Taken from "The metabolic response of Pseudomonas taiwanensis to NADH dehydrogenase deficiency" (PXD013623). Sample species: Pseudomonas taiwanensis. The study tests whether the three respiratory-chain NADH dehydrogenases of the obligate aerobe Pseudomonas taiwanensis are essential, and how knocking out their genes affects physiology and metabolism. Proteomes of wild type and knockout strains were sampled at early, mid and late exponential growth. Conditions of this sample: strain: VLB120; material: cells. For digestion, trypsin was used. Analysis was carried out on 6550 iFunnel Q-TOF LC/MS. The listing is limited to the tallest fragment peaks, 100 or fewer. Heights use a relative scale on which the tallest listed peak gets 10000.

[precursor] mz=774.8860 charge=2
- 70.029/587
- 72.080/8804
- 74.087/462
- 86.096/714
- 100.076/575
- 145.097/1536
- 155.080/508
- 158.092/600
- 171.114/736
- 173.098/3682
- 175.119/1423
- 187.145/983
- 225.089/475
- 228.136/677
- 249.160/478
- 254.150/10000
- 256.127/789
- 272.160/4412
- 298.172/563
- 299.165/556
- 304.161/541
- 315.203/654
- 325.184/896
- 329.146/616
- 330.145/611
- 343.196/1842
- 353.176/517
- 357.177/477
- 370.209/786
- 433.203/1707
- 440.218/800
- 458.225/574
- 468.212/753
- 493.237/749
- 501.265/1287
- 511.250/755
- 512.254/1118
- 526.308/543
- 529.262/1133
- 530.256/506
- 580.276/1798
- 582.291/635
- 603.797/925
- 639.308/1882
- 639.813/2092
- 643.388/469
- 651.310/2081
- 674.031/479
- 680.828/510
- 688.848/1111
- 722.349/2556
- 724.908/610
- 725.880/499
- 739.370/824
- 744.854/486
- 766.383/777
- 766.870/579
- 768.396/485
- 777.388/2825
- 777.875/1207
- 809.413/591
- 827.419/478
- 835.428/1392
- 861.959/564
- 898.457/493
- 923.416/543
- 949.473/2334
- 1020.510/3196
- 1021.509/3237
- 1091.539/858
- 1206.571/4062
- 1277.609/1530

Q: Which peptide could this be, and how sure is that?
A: ATVAN(+0.98)AANLAAFEER, 0.99

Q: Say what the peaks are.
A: {"Imm-V": 72.080, "Imm-L/I": 86.096, "a2": 145.097, "b2-H2O": 155.080, "y1-NH3": 158.092, "internal-VA": 171.114, "y1": 175.119, "internal-NL": 228.136, "b3-H2O": 254.150, "b3": 272.160, "y2": 304.161, "a4": 315.203, "b4-H2O": 325.184, "internal-AN(+0.98)AA": 329.146, "b4": 343.196, "internal-VAN(+0.98)A": 357.177, "internal-AANL": 370.209, "y3": 433.203, "b5-H2O": 440.218, "b5": 458.225, "a6": 501.265, "b6-H2O": 511.250, "b6": 529.262, "y4": 580.276, "b7-H2O": 582.291, "y11²⁺": 603.797, "y12²⁺": 639.308, "y12²⁺ iso1": 639.813, "y5": 651.310, "y13²⁺": 688.848, "y6": 722.349, "y14²⁺": 739.370, "precursor-NH3²⁺": 766.383, "b9-H2O": 809.413, "b9": 827.419, "y7": 835.428, "b10": 898.457, "y8": 949.473, "y9": 1020.510, "y9 iso1": 1021.509, "y10": 1091.539, "y11": 1206.571, "y12": 1277.609}